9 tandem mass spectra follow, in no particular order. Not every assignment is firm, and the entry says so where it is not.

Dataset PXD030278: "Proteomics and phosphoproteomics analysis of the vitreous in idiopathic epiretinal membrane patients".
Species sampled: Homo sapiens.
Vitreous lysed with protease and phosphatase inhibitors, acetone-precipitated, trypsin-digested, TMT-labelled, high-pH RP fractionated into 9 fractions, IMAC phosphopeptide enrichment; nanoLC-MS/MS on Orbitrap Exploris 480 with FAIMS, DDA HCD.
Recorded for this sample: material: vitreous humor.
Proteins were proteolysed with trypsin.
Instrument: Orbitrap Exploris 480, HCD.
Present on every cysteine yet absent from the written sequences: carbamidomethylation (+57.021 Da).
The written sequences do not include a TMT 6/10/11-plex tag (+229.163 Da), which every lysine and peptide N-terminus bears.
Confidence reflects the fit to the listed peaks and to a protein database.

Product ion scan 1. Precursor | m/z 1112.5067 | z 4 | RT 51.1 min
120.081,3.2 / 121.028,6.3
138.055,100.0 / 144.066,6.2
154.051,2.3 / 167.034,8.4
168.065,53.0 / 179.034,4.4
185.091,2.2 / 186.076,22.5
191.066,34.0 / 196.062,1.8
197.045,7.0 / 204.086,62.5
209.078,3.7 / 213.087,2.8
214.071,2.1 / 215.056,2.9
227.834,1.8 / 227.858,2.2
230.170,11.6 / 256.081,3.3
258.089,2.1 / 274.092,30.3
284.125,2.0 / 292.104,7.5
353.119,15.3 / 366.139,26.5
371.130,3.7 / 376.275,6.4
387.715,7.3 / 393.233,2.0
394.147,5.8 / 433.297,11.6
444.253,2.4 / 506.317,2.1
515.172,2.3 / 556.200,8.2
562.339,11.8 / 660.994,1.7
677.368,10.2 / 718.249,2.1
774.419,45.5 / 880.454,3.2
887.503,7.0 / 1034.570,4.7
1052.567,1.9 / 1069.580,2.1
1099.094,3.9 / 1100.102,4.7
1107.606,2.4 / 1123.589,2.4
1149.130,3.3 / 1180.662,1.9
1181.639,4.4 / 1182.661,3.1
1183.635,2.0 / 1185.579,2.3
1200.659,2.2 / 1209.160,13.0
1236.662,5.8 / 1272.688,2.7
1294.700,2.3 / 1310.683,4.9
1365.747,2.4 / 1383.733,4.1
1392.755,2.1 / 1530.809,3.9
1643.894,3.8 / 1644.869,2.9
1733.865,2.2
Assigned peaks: 120.081 imm(F), 138.055 HexNAc fragment oxonium, 144.066 HexNAc fragment oxonium, 168.065 HexNAc-2H2O oxonium, 185.091 internal-PD-CO, 186.076 HexNAc-H2O oxonium, 204.086 HexNAc oxonium, 213.087 internal-PD, 230.170 tag ion, 366.139 HexHexNAc oxonium, 376.275 y1, 387.715 y5^2+, 393.233 b1, 433.297 y2, 444.253 y6^2+, 506.317 b2, 562.339 y3, 774.419 y5, 887.503 y6, 1034.570 y7, 1107.606 Y0^2+, 1180.662 b9, 1181.639 y8, 1209.160 Y1^2+
What it could be: {"YLGNATAIFFLPDEGK, glycosylated (about 2232 Da of glycan, composition uncertain), taking the precursor as the M+1 isotope peak": "90%"}

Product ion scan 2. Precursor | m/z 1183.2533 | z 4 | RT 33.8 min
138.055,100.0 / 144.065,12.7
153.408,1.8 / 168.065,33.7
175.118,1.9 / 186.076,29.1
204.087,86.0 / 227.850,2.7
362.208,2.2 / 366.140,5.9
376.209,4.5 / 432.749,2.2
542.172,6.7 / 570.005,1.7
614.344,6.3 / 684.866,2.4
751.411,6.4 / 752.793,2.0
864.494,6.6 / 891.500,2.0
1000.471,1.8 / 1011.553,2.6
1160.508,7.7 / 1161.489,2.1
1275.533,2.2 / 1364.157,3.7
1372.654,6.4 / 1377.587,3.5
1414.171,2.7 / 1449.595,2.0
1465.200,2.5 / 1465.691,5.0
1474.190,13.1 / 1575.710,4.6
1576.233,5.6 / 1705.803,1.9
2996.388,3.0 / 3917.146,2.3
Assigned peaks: 138.055 HexNAc fragment oxonium, 144.065 HexNAc fragment oxonium, 168.065 HexNAc-2H2O oxonium, 175.118 y1, 186.076 HexNAc-H2O oxonium, 204.087 HexNAc oxonium, 366.140 HexHexNAc oxonium, 376.209 b4^2+, 432.749 b5^2+, 614.344 b3, 684.866 b10^2+, 751.411 b4, 864.494 b5, 1000.471 y8, 1011.553 b6, 1160.508 y9, 1275.533 y10, 1372.654 Y0^2+, 1474.190 Y1^2+, 1575.710 Y2^2+
What it could be: {"QQQHLFGSNVTDCSGNFCLFR carrying about 1986 Da of N-glycan of unsettled composition": "90%"}

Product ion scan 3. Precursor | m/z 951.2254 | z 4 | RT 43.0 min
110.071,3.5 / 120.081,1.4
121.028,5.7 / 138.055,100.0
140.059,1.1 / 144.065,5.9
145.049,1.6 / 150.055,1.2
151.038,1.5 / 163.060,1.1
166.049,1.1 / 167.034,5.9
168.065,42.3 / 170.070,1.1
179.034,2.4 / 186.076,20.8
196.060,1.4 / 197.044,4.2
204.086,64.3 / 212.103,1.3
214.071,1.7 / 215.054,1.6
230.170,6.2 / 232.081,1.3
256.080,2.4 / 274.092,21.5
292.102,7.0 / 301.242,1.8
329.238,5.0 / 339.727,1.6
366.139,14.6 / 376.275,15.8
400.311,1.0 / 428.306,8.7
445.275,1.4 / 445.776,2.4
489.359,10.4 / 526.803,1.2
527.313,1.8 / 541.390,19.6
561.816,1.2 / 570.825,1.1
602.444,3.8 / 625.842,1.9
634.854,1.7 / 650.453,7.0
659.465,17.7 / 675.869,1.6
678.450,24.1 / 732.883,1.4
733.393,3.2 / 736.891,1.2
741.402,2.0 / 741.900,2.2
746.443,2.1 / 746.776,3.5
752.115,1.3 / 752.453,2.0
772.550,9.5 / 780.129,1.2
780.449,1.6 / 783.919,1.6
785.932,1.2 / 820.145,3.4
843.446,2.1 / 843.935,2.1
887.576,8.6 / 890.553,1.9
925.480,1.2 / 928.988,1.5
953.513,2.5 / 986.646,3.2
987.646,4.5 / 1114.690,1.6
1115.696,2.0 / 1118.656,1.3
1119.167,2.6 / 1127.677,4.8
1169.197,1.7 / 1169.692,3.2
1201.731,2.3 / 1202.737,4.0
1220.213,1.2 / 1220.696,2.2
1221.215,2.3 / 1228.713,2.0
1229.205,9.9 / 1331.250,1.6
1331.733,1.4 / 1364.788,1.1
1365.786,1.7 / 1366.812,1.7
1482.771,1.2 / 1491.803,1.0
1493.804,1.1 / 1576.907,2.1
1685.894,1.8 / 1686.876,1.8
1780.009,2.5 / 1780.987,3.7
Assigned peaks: no assignments
What it could be: unknown

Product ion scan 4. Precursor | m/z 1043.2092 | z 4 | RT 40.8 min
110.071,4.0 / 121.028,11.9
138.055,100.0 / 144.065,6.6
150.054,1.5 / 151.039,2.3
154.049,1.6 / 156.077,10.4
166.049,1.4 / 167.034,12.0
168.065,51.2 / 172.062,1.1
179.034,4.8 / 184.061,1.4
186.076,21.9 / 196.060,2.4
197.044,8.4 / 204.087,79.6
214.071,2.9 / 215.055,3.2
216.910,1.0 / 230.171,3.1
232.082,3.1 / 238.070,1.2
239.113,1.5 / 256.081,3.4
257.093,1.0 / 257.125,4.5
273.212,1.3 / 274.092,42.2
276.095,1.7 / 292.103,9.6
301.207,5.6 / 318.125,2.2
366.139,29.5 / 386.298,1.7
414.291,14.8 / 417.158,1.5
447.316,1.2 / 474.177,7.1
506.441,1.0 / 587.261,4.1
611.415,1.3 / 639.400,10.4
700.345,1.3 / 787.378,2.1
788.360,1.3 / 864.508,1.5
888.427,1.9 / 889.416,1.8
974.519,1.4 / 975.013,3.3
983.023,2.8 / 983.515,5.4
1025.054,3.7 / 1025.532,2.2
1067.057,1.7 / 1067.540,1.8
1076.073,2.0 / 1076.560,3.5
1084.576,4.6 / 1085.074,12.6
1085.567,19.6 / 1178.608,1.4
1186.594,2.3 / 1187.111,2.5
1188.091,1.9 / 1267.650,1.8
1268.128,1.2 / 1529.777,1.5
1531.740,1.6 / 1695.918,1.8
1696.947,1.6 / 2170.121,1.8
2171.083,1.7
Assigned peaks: no assignments
What it could be: unassigned

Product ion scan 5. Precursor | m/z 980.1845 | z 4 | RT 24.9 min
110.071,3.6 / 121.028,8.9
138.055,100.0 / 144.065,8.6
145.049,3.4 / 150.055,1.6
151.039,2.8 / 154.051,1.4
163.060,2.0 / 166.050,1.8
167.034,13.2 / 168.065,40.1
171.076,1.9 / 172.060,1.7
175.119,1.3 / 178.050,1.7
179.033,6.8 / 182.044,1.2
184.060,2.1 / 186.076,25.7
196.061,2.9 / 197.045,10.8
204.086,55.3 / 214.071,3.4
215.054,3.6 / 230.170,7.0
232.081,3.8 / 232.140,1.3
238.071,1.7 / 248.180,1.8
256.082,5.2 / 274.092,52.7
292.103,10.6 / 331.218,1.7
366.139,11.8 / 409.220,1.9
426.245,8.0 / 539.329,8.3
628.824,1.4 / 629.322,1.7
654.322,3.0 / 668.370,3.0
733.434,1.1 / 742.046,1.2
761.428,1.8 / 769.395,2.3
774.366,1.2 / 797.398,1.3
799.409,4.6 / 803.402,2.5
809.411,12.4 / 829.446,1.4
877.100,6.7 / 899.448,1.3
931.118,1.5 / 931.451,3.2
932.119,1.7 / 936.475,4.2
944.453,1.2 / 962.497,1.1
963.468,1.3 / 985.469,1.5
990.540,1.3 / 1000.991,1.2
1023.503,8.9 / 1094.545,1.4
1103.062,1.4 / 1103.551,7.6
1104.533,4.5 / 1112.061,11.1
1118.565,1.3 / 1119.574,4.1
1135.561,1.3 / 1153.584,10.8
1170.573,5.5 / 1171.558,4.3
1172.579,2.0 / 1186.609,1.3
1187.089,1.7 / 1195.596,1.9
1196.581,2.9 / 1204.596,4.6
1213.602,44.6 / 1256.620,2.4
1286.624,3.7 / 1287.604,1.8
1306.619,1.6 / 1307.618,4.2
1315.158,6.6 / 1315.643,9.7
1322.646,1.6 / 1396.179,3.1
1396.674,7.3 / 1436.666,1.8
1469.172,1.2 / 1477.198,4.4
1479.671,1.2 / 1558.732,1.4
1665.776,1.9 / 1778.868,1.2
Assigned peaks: 110.071 imm(H), 138.055 HexNAc fragment oxonium, 144.065 HexNAc fragment oxonium, 168.065 HexNAc-2H2O oxonium, 175.119 y1, 186.076 HexNAc-H2O oxonium, 204.086 HexNAc oxonium, 230.170 tag ion, 274.092 NeuAc-H2O oxonium, 292.103 NeuAc oxonium, 331.218 b1, 366.139 HexHexNAc oxonium, 409.220 y4-NH3, 426.245 y4, 539.329 y5, 654.322 y11^2+, 668.370 y6, 774.366 y13-NH3^2+, 799.409 y7, 809.411 Y1^3+, 877.100 Y2^3+, 899.448 b13^2+, 931.118 Y3^3+, 931.451 Y3^3+ M+1, 936.475 y8, 1023.503 y9, 1112.061 Y0^2+, 1170.573 y10, 1213.602 Y1^2+, 1286.624 Y1+Fuc^2+, 1307.618 y11, 1315.158 Y2^2+, 1396.179 Y3^2+, 1396.674 Y3^2+ M+1, 1436.666 y12, 1477.198 Y4^2+, 1665.776 y14, 1778.868 y15
What it could be: {"TN(+1694.60)ITQEHFSHMELPGPR": "90%"}
Formula: C159[13C]4H258N31[15N]O76S
Protein match: Retinol-binding protein 3 (RBP3, P10745)
Residues the ladder does not order: T4-Q5, P14-P16

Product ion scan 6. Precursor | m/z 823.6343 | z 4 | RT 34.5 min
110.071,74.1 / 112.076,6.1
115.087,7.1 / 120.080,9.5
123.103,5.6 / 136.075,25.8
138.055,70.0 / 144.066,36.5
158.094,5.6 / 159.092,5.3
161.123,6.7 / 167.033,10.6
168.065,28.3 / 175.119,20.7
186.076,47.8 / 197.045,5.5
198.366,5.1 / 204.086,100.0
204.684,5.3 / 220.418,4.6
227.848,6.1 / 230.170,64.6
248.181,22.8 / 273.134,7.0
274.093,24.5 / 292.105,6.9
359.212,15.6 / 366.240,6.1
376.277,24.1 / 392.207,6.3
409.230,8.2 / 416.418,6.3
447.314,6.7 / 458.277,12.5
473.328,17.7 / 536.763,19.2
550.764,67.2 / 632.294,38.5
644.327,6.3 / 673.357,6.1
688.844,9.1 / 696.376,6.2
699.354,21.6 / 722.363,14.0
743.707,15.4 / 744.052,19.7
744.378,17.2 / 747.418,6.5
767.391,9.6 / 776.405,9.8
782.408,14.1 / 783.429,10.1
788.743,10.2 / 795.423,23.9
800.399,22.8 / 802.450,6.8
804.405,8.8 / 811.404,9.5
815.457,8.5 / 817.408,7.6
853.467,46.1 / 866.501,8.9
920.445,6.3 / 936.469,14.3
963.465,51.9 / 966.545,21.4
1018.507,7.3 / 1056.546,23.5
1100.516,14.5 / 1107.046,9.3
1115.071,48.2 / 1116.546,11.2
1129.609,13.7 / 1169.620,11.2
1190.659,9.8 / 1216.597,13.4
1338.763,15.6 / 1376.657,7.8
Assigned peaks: 110.071 imm(H), 120.080 imm(F), 136.075 imm(Y), 138.055 HexNAc fragment oxonium, 144.066 HexNAc fragment oxonium, 158.094 y1-NH3, 168.065 HexNAc-2H2O oxonium, 175.119 y1, 186.076 HexNAc-H2O oxonium, 204.086 HexNAc oxonium, 230.170 tag ion, 274.093 NeuAc-H2O oxonium, 292.105 NeuAc oxonium, 359.212 b1, 392.207 y3-NH3, 409.230 y3, 550.764 b7^2+, 632.294 b8^2+, 688.844 b9^2+, 699.354 b4, 743.707 Y0^3+, 800.399 b5, 811.404 Y1^3+, 853.467 y7, 963.465 b6, 966.545 y8, 1100.516 b7, 1115.071 Y0^2+, 1129.609 y9, 1216.597 Y1^2+, 1376.657 b9
What it could be: {"EPQDTYHYLPFSLPHR and O-linked sugar of composition HexNAc3Hex1NeuAc1 (+1062.386 Da), position not fixed by the fragments": "90%"}

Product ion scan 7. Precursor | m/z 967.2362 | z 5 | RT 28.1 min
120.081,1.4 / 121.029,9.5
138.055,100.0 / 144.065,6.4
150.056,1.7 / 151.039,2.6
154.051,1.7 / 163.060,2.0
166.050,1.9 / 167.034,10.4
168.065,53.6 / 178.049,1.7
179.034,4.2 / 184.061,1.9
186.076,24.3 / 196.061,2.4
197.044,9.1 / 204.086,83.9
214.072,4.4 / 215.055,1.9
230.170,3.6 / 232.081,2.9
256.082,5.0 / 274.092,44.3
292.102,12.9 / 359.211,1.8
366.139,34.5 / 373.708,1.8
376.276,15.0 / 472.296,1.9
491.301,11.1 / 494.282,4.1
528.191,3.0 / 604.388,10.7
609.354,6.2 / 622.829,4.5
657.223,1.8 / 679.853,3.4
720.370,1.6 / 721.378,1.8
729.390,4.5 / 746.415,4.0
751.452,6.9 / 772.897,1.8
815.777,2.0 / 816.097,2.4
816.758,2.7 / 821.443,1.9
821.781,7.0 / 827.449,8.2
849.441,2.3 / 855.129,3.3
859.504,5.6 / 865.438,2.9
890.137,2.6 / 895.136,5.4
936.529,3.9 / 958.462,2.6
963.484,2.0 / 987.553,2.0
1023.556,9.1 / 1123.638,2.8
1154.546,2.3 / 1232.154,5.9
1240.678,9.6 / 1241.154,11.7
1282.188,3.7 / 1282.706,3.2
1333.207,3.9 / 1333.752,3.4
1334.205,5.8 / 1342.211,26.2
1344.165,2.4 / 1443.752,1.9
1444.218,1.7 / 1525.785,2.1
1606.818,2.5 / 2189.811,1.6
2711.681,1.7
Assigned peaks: 120.081 imm(F), 138.055 HexNAc fragment oxonium, 144.065 HexNAc fragment oxonium, 168.065 HexNAc-2H2O oxonium, 186.076 HexNAc-H2O oxonium, 204.086 HexNAc oxonium, 230.170 tag ion, 274.092 NeuAc-H2O oxonium, 292.102 NeuAc oxonium, 359.211 b1, 366.139 HexHexNAc oxonium, 373.708 b4^2+, 376.276 y1, 472.296 b2, 491.301 y2, 494.282 b6^2+, 528.191 Hex2HexNAc oxonium, 604.388 y3, 609.354 b3, 622.829 b8^2+, 657.223 HexHexNAcNeuAc oxonium, 679.853 b9^2+, 720.370 b10-H2O^2+, 729.390 b10^2+, 746.415 b4, 751.452 y4, 772.897 b11^2+, 827.449 Y0^3+, 859.504 b5, 865.438 b13^2+, 895.136 Y1^3+, 936.529 y6, 987.553 b6, 1023.556 y7, 1240.678 Y0^2+, 1342.211 Y1^2+, 1443.752 Y2^2+
What it could be: {"ELHHLQEQNVSNAFLDK plus an N-glycan near 2352 Da; its composition is open": "90%"}

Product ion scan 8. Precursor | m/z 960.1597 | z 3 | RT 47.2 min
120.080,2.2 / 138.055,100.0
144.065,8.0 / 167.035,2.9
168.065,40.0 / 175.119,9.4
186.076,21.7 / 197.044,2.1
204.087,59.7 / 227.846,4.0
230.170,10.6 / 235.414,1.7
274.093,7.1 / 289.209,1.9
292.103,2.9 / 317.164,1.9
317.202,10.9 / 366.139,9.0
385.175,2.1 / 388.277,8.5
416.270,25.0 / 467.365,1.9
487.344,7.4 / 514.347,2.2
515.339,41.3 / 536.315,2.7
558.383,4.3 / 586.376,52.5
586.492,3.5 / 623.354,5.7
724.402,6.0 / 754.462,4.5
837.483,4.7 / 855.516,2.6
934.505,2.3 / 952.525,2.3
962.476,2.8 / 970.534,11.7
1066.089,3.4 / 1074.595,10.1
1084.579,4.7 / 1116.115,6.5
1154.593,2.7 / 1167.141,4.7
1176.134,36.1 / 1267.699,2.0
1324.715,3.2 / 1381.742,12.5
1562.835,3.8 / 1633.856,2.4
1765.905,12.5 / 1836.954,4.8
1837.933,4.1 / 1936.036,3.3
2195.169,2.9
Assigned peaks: 120.080 imm(F), 138.055 HexNAc fragment oxonium, 144.065 HexNAc fragment oxonium, 168.065 HexNAc-2H2O oxonium, 175.119 y1, 186.076 HexNAc-H2O oxonium, 204.087 HexNAc oxonium, 230.170 tag ion, 289.209 a1, 317.202 b1, 366.139 HexHexNAc oxonium, 388.277 a2, 416.270 b2, 487.344 a3, 515.339 b3, 536.315 y4, 558.383 a4, 586.376 b4, 623.354 y5, 724.402 y6, 754.462 b6, 837.483 y7, 855.516 b7, 934.505 y8-NH3, 952.525 b8-H2O, 970.534 b8, 1074.595 Y0^2+, 1084.579 b10, 1176.134 Y1^2+, 1562.835 y15, 1633.856 y16
What it could be: {"SVVAPATDGGLNLTSTFLR, glycosylated (about 730 Da of glycan, composition uncertain)": "90%"}

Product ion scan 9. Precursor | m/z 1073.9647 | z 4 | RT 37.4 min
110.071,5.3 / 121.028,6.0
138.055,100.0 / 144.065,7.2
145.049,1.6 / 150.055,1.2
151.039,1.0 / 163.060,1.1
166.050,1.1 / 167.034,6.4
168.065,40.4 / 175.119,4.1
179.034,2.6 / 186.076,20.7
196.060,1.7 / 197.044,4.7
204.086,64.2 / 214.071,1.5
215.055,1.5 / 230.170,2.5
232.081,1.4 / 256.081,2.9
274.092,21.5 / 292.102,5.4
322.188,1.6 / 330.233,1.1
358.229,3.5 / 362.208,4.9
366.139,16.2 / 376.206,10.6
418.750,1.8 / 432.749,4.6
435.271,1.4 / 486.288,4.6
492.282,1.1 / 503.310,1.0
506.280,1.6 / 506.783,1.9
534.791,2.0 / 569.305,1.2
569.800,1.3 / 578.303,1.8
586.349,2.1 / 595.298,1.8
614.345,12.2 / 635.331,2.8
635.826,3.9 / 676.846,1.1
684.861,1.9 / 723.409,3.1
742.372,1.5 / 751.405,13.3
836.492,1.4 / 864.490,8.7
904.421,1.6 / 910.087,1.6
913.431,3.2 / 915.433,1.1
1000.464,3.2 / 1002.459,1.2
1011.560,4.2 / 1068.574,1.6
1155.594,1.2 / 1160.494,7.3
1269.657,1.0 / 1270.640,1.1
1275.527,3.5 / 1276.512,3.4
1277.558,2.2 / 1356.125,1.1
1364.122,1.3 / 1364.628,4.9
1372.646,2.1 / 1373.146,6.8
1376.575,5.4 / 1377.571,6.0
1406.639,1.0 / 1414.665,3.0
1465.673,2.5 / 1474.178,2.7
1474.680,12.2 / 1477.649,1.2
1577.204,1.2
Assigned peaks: 110.071 imm(H), 138.055 HexNAc fragment oxonium, 144.065 HexNAc fragment oxonium, 168.065 HexNAc-2H2O oxonium, 175.119 y1, 186.076 HexNAc-H2O oxonium, 204.086 HexNAc oxonium, 230.170 tag ion, 274.092 NeuAc-H2O oxonium, 292.102 NeuAc oxonium, 322.188 y2, 330.233 a1, 358.229 b1, 366.139 HexHexNAc oxonium, 376.206 b4^2+, 432.749 b5^2+, 435.271 y3, 486.288 b2, 506.280 b6^2+, 506.783 b6^2+ M+1, 534.791 b7^2+, 569.305 b8-H2O^2+, 569.800 b8-NH3^2+, 578.303 b8^2+, 586.349 a3, 595.298 y4, 614.345 b3, 635.331 b9^2+, 684.861 b10^2+, 723.409 a4, 742.372 y5, 751.405 b4, 836.492 a5, 864.490 b5, 913.431 y7, 915.433 Y0^3+, 1000.464 y8, 1011.560 b6, 1068.574 b7, 1155.594 b8, 1160.494 y9, 1269.657 b9, 1275.527 y10, 1372.646 Y0^2+, 1376.575 y11, 1377.571 y11 M+1, 1474.178 Y1^2+
What it could be: {"QQQHLFGSNVTDCSGNFCLFR with an N-glycan of composition HexNAc3Hex4NeuAc1 (+1548.545 Da) (unlocalised)": "90%"}